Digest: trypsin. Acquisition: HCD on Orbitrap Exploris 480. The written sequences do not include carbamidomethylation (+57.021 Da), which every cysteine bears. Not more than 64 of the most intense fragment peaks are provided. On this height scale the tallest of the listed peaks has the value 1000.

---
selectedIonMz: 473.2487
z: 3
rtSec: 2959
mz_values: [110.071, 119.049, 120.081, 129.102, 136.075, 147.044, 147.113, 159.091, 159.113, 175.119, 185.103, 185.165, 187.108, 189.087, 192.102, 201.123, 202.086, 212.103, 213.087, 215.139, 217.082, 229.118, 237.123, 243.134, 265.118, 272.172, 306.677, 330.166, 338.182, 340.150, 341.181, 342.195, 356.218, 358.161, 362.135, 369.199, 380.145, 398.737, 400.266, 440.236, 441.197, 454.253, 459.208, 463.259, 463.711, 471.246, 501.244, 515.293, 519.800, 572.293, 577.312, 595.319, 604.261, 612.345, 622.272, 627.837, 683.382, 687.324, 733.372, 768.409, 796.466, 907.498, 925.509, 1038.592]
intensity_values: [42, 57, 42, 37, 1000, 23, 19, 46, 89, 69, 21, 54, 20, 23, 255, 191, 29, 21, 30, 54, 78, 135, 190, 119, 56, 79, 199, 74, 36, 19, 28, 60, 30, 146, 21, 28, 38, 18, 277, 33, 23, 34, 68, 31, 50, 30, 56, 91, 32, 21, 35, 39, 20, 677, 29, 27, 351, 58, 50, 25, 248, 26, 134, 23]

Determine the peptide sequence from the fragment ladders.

The precursor ion (m/z 473.2487, charge 3+) has a neutral mass of 1416.724 Da.

y-ion series, C-terminus onward, starting at 19.018 (water plus a proton):
y1 175.119: +156.101 = R
y2 272.172: +97.053 = P
y3 400.266: +128.094 = K
y4 515.293: +115.027 = D
y5 612.345: +97.052 = P
y6 683.382: +71.037 = A
y7 796.466: +113.084 = L/I
y8 925.509: +129.043 = E
y9 1038.592: +113.083 = L/I
From the last y ion up to MH+: 379.14 = an open gap

b series, read from the N-terminus, starting from a proton (1.007):
b2 265.118: +264.111 = a gap that fits T + Y (order open)
b3 380.145: +115.027 = D
b5 622.272: +242.127 = a gap that fits E + L/I, or K + N (order open)

That gives <264.111>DLELAPDKPR; these steps do not settle the rest. Read L as L or I.

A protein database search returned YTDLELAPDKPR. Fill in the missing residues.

YT accounts for the 264.111 gap (calc. 264.111).
The whole peptide comes to 1416.725 Da, against 1416.724 measured.

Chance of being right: 99%
Peak identities: imm. Y 136.075 | y5 612.345 | y6 683.382 | y3 400.266 | y7 796.466 | y5²⁺ 306.677 | int DL-CO 201.123 | a2 237.123 | int DLE 358.161 | int DL 229.118 | y8 925.509 | int LE 243.134 | y4 515.293 | y2 272.172 | int TD 217.082 | int TDL 330.166 | y1 175.119 | int TDLE 459.208 | y6²⁺ 342.195 | b2 265.118 | int LE-CO 215.139 | y5-NH3 595.319 | b3 380.145 | y10²⁺ 577.312 | y8-H2O²⁺ 454.253 | y9²⁺ 519.800 | y8²⁺ 463.259 | int LEL 356.218 | int PD 213.087 | int DLEL 471.246 | b5 622.272 | int PDK 341.181 | y11²⁺ 627.837 | y8-H2O 907.498 | y9 1038.592 | int TD-CO 189.087 | b3-H2O 362.135 | b5-H2O 604.261 | int DLE-H2O 340.150 | y7²⁺ 398.737